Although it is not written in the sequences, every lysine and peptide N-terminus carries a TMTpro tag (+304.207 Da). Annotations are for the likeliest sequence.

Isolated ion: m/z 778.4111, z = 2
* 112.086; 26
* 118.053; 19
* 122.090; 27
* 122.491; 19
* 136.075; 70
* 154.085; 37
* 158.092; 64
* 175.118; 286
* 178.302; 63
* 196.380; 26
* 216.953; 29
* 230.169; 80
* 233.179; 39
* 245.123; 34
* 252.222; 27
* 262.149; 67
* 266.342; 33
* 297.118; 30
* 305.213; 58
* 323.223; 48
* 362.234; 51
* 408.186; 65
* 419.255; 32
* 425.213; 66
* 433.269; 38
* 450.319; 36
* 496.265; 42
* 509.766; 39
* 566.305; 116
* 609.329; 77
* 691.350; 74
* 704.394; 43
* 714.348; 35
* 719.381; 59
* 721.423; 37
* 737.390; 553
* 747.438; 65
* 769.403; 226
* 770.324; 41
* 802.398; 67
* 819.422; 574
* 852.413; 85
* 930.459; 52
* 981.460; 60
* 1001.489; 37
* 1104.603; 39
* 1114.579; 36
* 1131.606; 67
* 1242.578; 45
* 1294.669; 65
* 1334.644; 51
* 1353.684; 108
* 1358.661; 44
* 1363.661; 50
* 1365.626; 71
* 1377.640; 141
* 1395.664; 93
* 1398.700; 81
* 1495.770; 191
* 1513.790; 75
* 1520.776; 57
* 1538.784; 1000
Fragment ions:
b5	819.422
y6	737.390
y1	175.118
precursor-H2O(2+)	769.403
b8(2+)	566.305
y7	852.413
y5	609.329
b10(2+)	691.350
imm(Y)	136.075
b5-NH3	802.398
y2	262.149
b8	1131.606
y3	425.213
b9	1294.669
y3-NH3	408.186
y1-NH3	158.092
y8	981.460
y6-H2O	719.381
cleaved tag	305.213
b6-NH3	930.459
b1	362.234
b4	704.394
b7(2+)	509.766
b7-NH3	1001.489
b8-NH3	1114.579
y2-NH3	245.123
b2	419.255
imm(R-NH3)	112.086
Matches:
1) GGREDQALYSR - 99%
PTMs: only the fixed ones | Molecular formula: C59[13C]7H107N19[15N]2O22 | Calculated monoisotopic mass: 1554.8075 Da | Intensity explained: 52% | Cleavages seen: 10 of 10 | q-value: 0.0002 | Source protein: 5-hydroxymethyl-dUMP N-hydrolase (Dnph1, Q80VJ3) | Residues: 20-30 | Taxon: Mus musculus | Order not shown by the fragments: none

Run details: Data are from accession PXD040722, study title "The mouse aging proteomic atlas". The sample was taken from Mus musculus. Digestion was done with trypsin. Measurements were performed with Orbitrap Fusion Lumos as the instrument.